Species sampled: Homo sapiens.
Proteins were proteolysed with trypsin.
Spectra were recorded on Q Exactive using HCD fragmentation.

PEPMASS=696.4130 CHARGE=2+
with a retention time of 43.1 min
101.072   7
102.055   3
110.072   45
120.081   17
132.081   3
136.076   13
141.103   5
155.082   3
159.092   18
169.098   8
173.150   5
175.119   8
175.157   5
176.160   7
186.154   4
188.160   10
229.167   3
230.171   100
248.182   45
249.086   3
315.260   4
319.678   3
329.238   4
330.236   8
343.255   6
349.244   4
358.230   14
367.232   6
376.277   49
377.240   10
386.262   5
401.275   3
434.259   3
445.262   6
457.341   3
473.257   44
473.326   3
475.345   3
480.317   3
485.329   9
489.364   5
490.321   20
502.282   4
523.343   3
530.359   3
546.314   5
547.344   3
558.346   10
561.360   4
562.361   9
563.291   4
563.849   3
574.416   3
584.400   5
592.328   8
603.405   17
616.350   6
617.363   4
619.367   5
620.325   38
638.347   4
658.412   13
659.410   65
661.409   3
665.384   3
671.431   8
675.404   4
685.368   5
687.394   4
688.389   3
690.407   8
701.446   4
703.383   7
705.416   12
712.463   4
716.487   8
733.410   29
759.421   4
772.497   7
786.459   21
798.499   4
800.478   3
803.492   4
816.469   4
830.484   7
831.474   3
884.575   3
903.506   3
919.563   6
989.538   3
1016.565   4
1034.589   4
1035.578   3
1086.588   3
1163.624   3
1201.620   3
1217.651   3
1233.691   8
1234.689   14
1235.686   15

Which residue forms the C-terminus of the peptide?
That is lysine (K).

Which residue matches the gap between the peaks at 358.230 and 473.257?
The gap equals 115.027 and corresponds to aspartate (D), which has a residue mass of 115.027.

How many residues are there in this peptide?
Length: 7 residues.

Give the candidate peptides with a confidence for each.
- (tmt)-QDFLPWK(tmt), 99%

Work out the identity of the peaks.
{"whole tag": 230.171, "y_3": 659.410, "y_1": 376.277, "b_2": 473.257, "b_3": 620.325, "b_4": 733.410, "W immonium": 159.092, "F immonium": 120.081, "b_1": 358.230, "a_4": 705.416, "y_2": 562.361, "a_3": 592.328, "a_1": 330.236, "y_4": 772.497, "Q immonium": 101.072, "y_5": 919.563, "a_2": 445.262, "y_6": 1034.589}

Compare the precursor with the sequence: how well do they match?
theoretical_mz=696.4080; error=+7.2 ppm.

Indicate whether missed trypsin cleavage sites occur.
It has none.